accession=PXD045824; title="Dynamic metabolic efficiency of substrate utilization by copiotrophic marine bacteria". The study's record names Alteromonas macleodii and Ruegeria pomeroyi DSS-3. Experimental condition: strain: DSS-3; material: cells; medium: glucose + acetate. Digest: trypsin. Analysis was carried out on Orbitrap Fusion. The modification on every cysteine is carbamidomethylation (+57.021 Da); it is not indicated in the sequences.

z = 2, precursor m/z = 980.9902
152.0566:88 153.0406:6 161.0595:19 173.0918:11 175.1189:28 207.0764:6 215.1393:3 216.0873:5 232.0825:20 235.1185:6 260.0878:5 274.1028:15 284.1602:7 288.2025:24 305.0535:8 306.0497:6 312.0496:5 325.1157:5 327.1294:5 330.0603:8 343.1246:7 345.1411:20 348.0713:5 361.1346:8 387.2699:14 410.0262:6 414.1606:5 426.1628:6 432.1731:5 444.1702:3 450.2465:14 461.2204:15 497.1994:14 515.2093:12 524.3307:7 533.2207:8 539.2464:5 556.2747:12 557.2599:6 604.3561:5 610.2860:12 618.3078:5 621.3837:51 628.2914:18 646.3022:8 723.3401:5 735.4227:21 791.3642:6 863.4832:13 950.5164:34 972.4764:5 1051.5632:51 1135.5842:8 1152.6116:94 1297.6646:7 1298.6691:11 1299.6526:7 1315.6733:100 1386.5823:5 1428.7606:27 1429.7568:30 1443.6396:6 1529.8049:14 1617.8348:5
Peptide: ATGDSTLYTTSQNPHVIR [secure]
Modifications: none; Formula: C83H133N25O30; Theoretical neutral mass: 1959.9650 Da; Error: +0.4 ppm; Explained intensity: 68%; Backbone bonds with an ion: 15 of 17; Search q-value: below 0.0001; Neutral mass: 1959.966 Da; Order taken from the database: A1-T2, G3-D4
Ion assignments: 175.1189: y1 | 288.2025: y2 | 387.2699: y3 | 524.3307: y4 | 621.3837: y5 | 735.4227: y6 | 863.4832: y7 | 950.5164: y8 | 1051.5632: y9 | 1152.6116: y10 | 1315.6733: y11 | 1428.7606: y12 | 1529.8049: y13 | 173.0918: b2 | 345.1411: b4 | 432.1731: b5 | 533.2207: b6 | 646.3022: b7 | 604.3561: y5-NH3 | 1135.5842: y10-NH3 | 1297.6646: y11-H2O | 327.1294: b4-H2O | 414.1606: b5-H2O | 515.2093: b6-H2O | 628.2914: b7-H2O | 791.3642: b8-H2O | 618.3078: a7 | 972.4764: p-NH3 2+ | 215.1393: internal TL | 235.1185: internal PH | 260.0878: internal GDS | 274.1028: internal TGD | 361.1346: internal TGDS | 1298.6691: y11-H2O 13C | 1429.7568: y12 13C